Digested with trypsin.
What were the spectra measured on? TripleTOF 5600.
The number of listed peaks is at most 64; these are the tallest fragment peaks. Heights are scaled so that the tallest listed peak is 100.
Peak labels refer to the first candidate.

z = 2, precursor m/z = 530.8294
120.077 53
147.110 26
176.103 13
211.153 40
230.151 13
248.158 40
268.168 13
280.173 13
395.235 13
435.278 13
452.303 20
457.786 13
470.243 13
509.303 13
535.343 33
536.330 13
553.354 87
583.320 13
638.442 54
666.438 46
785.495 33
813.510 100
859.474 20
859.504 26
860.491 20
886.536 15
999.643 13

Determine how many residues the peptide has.
The peptide has 9 residues.

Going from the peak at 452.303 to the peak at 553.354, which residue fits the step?
Spacing 101.051 -> threonine (T), residue mass 101.048.

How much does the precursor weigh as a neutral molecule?
1059.644 Da, the result of (m/z minus 1.00728) times 2.

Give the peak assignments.
230.151 = y2-H2O, 395.235 = y3, 435.278 = b4-NH3, 452.303 = b4, 457.786 = b8 2+, 535.343 = b5-H2O, 536.330 = b5-NH3, 553.354 = b5, 638.442 = a6, 666.438 = b6, 813.510 = b7

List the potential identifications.
RVPVTLFTK
Match confidence: secure
Other possibilities: nothing close

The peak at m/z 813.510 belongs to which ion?
The ion b7 accounts for m/z 813.510: the first 7 residues (RVPVTLF), charge 1+.

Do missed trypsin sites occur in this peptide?
Missed after R1; count 1.